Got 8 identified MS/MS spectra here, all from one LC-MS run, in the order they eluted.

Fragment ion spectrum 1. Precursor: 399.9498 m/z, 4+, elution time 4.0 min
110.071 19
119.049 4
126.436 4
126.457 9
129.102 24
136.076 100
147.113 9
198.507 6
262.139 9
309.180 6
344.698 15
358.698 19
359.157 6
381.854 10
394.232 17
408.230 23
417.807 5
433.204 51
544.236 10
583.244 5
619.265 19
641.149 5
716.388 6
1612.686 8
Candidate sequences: {"HKEHIAVYGEGNDK": "90%"}
PTMs: none
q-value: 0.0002
From protein: Glutamine synthetase (SMACR_06609, A0A8S8ZPY6)
Neutral mass: 1595.770 Da
What each peak is:
Imm-H: 110.071
y1-H2O: 129.102
Imm-Y: 136.076
y1: 147.113
y2: 262.139
b6++: 358.698
y3-NH3: 359.157
b7++: 408.230
y4: 433.204
y5-H2O: 544.236
y6: 619.265
b6: 716.388

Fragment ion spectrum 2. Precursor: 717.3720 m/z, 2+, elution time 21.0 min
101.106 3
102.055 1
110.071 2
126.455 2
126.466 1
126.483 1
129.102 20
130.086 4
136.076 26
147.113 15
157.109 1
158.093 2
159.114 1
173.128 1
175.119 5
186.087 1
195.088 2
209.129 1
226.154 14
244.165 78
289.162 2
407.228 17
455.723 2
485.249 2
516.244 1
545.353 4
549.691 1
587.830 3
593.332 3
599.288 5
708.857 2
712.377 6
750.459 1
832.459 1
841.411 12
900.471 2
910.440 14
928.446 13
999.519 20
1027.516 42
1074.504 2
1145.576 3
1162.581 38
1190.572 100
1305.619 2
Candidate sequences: {"RQAENLESVYPK": "99%"}
PTMs: none
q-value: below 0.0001
From protein: AAR2 protein (SMACR_02118, A0A8S8ZG97)
Neutral mass: 1432.729 Da
What each peak is:
Imm-K: 101.106
Imm-E: 102.055
y1-H2O: 129.102
y1-NH3: 130.086
Imm-Y: 136.076
y1: 147.113
y2-H2O: 226.154
y2: 244.165
y3: 407.228
b8-H2O++: 455.723
b4: 485.249
y5: 593.332
b5: 599.288
parent-NH3++: 708.857
b6: 712.377
b7: 841.411
b8-H2O: 910.440
b8: 928.446
a9: 999.519
b9: 1027.516
a10: 1162.581
b10: 1190.572

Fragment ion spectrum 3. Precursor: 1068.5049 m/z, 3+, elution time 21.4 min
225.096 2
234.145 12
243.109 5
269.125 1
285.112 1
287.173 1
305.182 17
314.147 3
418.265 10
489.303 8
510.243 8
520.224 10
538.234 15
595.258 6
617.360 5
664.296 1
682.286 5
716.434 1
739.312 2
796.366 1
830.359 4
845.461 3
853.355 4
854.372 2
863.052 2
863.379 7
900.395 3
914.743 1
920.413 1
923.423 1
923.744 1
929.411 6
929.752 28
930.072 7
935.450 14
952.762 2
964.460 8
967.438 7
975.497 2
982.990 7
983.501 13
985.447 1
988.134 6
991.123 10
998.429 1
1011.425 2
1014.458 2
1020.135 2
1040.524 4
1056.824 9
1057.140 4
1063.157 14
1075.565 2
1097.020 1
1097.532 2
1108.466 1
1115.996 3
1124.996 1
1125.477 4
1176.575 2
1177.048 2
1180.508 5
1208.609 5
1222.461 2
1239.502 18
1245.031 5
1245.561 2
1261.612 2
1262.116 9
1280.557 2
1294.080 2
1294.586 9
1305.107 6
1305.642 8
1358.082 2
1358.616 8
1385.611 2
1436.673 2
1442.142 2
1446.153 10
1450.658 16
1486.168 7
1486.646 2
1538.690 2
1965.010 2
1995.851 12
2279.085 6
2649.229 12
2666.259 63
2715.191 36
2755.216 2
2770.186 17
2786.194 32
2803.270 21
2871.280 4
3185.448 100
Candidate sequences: {"GGQASHGSGNASNNPGNFANRPHEEVQAIASK": "99%"}
PTMs: none
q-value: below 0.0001
From protein: Conidiation-specific protein 10 (SMACR_03018, A0A8S8ZJL9)
Neutral mass: 3202.493 Da
What each peak is:
b3-H2O: 225.096
y2: 234.145
b3: 243.109
internal NPG: 269.125
y3-H2O: 287.173
y3: 305.182
b4: 314.147
y4: 418.265
y5: 489.303
a6: 510.243
b6-H2O: 520.224
b6: 538.234
b7: 595.258
y6: 617.360
b8: 682.286
y7: 716.434
b9: 739.312
y8: 845.461
b10: 853.355
b19-H2O++: 854.372
b19++: 863.379
y18++: 982.990
b21++: 998.429
b12: 1011.425
b13: 1125.477
y11: 1208.609
b14-NH3: 1222.461
b14: 1239.502
y24++: 1261.612
b26++: 1294.080
y25++: 1305.107
b27++: 1358.082
y28-H2O++: 1436.673
y18: 1965.010
b21: 1995.851
y26-NH3: 2649.229
y26: 2666.259
b27: 2715.191
b28: 2786.194
y27: 2803.270

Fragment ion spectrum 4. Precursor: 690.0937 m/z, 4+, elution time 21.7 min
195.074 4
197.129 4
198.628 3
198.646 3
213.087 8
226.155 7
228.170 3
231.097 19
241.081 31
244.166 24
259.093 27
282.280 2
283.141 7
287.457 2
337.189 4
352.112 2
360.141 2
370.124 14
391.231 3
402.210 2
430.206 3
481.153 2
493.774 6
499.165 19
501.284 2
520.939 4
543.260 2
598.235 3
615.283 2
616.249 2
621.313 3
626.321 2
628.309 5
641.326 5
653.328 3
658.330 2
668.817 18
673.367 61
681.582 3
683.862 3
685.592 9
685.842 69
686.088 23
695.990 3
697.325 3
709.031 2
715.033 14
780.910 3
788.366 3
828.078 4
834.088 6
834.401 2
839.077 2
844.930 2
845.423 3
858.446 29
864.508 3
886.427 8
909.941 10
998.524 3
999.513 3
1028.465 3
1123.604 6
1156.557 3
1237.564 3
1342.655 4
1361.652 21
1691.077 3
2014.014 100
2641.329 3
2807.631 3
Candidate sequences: {"EEEEVKPVEEGHLEHKGQPANFPK": "90%"}
PTMs: none
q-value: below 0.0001
From protein: PH domain-containing protein (SMACR_00211, A0A8S9A1B3)
Neutral mass: 2756.346 Da
What each peak is:
internal PV: 197.129
y2-H2O: 226.155
internal VK: 228.170
a2: 231.097
b2-H2O: 241.081
y2: 244.166
b2: 259.093
internal GQP: 283.141
y6++: 337.189
a3: 360.141
b3-H2O: 370.124
y3: 391.231
internal PANF: 430.206
y9++: 493.774
b4-H2O: 499.165
b5-H2O: 598.235
b5: 616.249
y6: 673.367
parent-H2O++++: 685.592
parent-NH3++++: 685.842
parent-NH3++++ 13C: 686.088
y15++: 844.930
y8: 858.446
y10: 1123.604
b11-H2O: 1237.564
y18: 2014.014

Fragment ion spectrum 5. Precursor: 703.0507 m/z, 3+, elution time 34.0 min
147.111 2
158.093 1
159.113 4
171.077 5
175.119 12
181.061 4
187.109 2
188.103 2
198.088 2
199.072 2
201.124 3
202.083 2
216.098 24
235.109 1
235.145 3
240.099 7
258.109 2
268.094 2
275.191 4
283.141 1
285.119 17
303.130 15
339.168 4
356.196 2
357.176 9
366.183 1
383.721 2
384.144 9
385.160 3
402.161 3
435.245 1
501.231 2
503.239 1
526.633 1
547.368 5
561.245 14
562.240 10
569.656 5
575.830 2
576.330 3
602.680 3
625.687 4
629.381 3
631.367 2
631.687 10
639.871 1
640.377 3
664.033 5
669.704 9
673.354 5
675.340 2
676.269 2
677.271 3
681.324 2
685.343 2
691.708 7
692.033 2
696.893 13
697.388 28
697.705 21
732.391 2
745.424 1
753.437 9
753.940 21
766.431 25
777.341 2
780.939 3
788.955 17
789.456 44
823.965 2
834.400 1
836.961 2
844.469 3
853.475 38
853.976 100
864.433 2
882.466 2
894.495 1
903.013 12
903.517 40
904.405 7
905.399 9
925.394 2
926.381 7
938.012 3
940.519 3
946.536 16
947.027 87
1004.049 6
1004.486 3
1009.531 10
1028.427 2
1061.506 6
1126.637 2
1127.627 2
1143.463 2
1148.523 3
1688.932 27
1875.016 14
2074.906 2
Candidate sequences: {"TNSVEAINKLRDHGLNVAR": "99%"}
PTMs: none
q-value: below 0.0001
From protein: Pyruvate kinase (SMACR_04927, A0A8S8ZME6)
Neutral mass: 2106.130 Da
What each peak is:
y1-NH3: 158.093
y1: 175.119
a2: 188.103
b2-H2O: 198.088
b2-NH3: 199.072
b2: 216.098
b3-H2O: 285.119
b3: 303.130
y7++: 383.721
y10++: 575.830
y6: 629.381
y11-NH3++: 631.367
y11++: 639.871
y12++: 696.893
y13++: 753.437
y7: 766.431
y14++: 788.955
y15-H2O++: 844.469
y15++: 853.475
y8-NH3: 864.433
y16-NH3++: 894.495
y16++: 903.013
y17-NH3++: 938.012
y17++: 946.536
y15-NH3: 1688.932
y17-NH3: 1875.016

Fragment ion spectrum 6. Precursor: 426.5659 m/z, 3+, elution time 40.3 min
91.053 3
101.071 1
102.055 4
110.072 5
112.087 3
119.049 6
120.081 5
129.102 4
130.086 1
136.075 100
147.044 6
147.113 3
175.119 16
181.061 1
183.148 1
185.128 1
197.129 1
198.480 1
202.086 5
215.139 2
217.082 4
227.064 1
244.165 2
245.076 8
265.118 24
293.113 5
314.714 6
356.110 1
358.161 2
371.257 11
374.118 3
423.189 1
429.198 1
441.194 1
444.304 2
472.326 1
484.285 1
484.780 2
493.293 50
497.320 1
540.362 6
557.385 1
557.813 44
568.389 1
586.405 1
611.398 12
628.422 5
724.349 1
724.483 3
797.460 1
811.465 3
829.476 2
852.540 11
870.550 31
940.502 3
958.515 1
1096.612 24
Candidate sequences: {"YEDEIALLRR": "99%"}
PTMs: none
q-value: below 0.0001
From protein: Transcriptional repressor Tup1 N-terminal domain-containing protein (SMACR_07111, A0A8S8ZQ94)
Neutral mass: 1276.676 Da
What each peak is:
Imm-E: 102.055
Imm-R-NH3: 112.087
Imm-Y: 136.075
y1: 175.119
internal IA: 185.128
internal ED-CO: 217.082
internal ED-H2O: 227.064
internal ED: 245.076
a2: 265.118
b2: 293.113
y5++: 314.714
internal EDE-H2O: 356.110
internal DEI: 358.161
y6++: 371.257
internal EDE: 374.118
internal DEIA: 429.198
y3: 444.304
y8-H2O++: 484.285
y8-NH3++: 484.780
y8++: 493.293
y4-NH3: 540.362
y4: 557.385
y9++: 557.813
y5-NH3: 611.398
y5: 628.422
y6-NH3: 724.483
y7-H2O: 852.540
y7: 870.550
y9-H2O: 1096.612

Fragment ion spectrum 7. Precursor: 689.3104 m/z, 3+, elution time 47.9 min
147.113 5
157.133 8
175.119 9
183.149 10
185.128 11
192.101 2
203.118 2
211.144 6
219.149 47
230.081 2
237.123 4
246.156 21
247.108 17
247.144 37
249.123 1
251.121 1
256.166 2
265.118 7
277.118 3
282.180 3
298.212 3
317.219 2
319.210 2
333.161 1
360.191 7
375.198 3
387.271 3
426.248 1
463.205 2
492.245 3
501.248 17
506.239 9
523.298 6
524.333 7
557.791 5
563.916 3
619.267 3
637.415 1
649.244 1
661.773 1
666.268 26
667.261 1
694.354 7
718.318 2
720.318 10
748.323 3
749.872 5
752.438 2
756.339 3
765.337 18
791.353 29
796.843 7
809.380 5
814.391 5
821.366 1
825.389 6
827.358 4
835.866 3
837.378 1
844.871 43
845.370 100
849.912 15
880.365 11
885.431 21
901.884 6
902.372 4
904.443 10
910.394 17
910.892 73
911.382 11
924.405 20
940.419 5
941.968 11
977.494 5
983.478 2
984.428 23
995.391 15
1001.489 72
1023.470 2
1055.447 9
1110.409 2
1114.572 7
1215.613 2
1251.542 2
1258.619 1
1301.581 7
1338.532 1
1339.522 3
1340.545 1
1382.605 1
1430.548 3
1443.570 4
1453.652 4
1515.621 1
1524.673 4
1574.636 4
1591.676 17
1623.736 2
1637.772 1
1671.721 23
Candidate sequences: {"VFMPPREVDDDVC(cam)MEAR": "99%"}
PTMs: carbamidomethylation on C13
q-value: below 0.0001
From protein: Phosphoribosylaminoimidazole carboxylase (SMACR_02914, A0A8S9A0F3)
Neutral mass: 2064.909 Da
What each peak is:
y1: 175.119
a2: 219.149
y2: 246.156
b2: 247.144
y3: 375.198
y4: 506.239
y5-NH3: 649.244
y5: 666.268
internal PPREVD: 694.354
y6: 765.337
y14-H2O++: 835.866
y14++: 844.871
y7: 880.365
b15-H2O++: 901.884
b15-NH3++: 902.372
y15++: 910.394
b15++: 910.892
y8: 995.391
y9: 1110.409
b11: 1301.581
y11: 1338.532
y13: 1591.676
y14-NH3: 1671.721

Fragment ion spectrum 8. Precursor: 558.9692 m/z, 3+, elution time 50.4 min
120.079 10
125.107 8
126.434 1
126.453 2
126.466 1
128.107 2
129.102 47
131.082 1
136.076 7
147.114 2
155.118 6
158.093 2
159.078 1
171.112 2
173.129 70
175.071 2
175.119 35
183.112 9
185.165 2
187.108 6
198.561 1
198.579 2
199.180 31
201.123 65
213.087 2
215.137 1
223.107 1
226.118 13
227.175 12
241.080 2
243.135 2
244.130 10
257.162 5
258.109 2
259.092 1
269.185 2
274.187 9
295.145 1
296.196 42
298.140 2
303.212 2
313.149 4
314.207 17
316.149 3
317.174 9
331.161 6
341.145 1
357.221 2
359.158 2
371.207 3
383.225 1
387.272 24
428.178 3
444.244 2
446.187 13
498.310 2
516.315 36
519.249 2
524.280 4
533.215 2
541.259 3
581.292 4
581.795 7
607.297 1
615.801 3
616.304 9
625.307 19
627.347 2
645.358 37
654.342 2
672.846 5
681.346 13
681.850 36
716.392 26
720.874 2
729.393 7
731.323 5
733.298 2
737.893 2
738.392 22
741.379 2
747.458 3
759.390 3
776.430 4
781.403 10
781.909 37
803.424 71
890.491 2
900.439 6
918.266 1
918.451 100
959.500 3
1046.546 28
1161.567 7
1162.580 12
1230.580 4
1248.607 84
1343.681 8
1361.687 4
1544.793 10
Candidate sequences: {"LSLLSDKDSAEELVR": "99%"}
PTMs: none
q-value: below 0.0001
Neutral mass: 1673.886 Da
What each peak is:
internal SA-CO: 131.082
y1-NH3: 158.093
internal SA: 159.078
a2: 173.129
y1: 175.119
b2-H2O: 183.112
internal LL-CO: 199.180
b2: 201.123
internal EL-CO: 215.137
internal LL: 227.175
internal EE-H2O: 241.080
internal EL: 243.135
internal DK: 244.130
y2-NH3: 257.162
internal EE: 259.092
y2: 274.187
b3-H2O: 296.196
internal LSD-H2O: 298.140
internal SDK-H2O: 313.149
b3: 314.207
internal LSD: 316.149
internal SDK: 331.161
internal DKD: 359.158
y3: 387.272
internal LSDK: 444.244
internal SDKD: 446.187
y4-H2O: 498.310
y4: 516.315
y10++: 581.292
y11-H2O++: 615.801
y5-H2O: 627.347
y5: 645.358
y12++: 681.346
y6: 716.392
y13++: 737.893
y14++: 781.403
y7: 803.424
y8-H2O: 900.439
y8: 918.451
b9: 959.500
y9: 1046.546
y10: 1161.567
y11-H2O: 1230.580
y11: 1248.607
y12-H2O: 1343.681
y12: 1361.687
y14-NH3: 1544.793

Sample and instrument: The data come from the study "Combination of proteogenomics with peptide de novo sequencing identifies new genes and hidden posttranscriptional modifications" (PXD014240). Species sampled: Sordaria macrospora. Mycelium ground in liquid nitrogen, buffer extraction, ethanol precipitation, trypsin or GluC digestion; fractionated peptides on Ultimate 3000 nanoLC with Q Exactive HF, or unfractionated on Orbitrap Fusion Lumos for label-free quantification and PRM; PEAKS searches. Digestion of the proteins employed trypsin.